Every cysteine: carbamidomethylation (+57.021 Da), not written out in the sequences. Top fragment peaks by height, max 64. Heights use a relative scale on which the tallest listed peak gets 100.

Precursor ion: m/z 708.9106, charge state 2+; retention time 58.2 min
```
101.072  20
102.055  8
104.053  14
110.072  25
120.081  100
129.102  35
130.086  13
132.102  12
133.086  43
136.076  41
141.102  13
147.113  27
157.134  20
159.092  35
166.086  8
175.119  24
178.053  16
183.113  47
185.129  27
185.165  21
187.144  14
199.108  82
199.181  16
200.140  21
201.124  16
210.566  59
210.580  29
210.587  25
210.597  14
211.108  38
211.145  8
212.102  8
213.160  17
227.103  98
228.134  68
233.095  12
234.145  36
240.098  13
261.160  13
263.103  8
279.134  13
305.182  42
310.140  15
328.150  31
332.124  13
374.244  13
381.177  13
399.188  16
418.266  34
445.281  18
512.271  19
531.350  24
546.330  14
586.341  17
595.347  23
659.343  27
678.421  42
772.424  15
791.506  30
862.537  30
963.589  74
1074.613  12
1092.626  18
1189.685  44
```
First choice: LNPETALFIIASK (very high, 99%)
Mods: none
Chemical formula: C66H109N15O19
Calculated mass: 1415.8024 Da
Precursor error: +3.0 ppm
Intensity explained: 50%
Backbone bonds with an ion: 11 of 12
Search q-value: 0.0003
Measured neutral mass: 1415.807 Da
Residues the ladder does not order: L1-N2
Fragment annotation: 120.081 F immonium, 963.589 y9, 228.134 b2, 1189.685 y11, 678.421 y6, 305.182 y3, 211.108 b2-NH3, 234.145 y2, 129.102 y1-H2O, 418.266 y4, 328.150 internal PET, 791.506 y7, 862.537 y8, 659.343 internal PETALF, 147.113 y1, 531.350 y5, 595.347 y11++, 200.140 a2, 512.271 internal PETAL, 1092.626 y10, 445.281 internal ALFI, 586.341 y11-H2O++, 399.188 internal PETA, 310.140 internal PET-H2O, 374.244 internal LFI, 130.086 y1-NH3, 1074.613 y10-H2O, 102.055 E immonium

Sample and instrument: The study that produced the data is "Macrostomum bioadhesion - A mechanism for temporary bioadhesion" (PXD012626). Source species: Macrostomum lignano. Sample details: strain: DV1; material: tail tissue; extract: deglycosylated. The digesting enzyme was trypsin. Instrument: Q Exactive, HCD.